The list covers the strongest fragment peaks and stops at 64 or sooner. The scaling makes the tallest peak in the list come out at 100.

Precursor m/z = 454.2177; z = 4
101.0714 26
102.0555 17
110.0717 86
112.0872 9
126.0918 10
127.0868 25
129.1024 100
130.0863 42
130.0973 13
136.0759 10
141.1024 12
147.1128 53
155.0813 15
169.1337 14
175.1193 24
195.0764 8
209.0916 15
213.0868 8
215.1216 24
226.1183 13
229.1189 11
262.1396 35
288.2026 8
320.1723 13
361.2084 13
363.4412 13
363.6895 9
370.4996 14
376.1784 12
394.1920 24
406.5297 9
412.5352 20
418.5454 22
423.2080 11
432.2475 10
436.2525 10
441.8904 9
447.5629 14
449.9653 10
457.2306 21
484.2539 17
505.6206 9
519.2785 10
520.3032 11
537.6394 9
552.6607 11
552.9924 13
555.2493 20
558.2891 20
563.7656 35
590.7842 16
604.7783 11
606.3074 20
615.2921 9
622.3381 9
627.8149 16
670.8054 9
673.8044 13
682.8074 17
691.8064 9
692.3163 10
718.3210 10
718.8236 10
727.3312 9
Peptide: RYHQSGH[+57.0215]EGVSSAVDK
Match confidence: very low
Other candidates: RYHQSGHE[+57.0215]GVSSAVDK (very low)
The doubt is over which residue is modified.
Explained peaks under the best match: Imm-Q at 101.0714, Imm-E at 102.0555, Imm-H at 110.0717, Imm-R-NH3 at 112.0872, y1-H2O at 129.1024, y1-NH3 at 130.0863, Imm-Y at 136.0759, y1 at 147.1128, b3 2+ at 229.1189, y2 at 262.1396, b2 at 320.1723, y3 at 361.2084, b9 3+ at 370.4996, y4 at 432.2475, p-NH3 4+ at 449.9653, b3 at 457.2306, y5 at 519.2785, b9 2+ at 555.2493, b10 2+ at 604.7783, y6 at 606.3074, y12 2+ at 615.2921, y13-NH3 2+ at 670.8054, b12-H2O 2+ at 682.8074, b12 2+ at 691.8064, b13-H2O 2+ at 718.3210, b13-NH3 2+ at 718.8236, b13 2+ at 727.3312

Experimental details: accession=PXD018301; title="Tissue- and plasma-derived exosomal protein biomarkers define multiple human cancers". Species listed for the study: Homo sapiens and Mus musculus. The sample: strain: 4T1 (breast cancer cell line); material: exosomes from cell culture supernatant; extract: sequential ultracentrifugation, tryptic digest. Proteolytic enzyme: trypsin. Fragment ions were generated by HCD.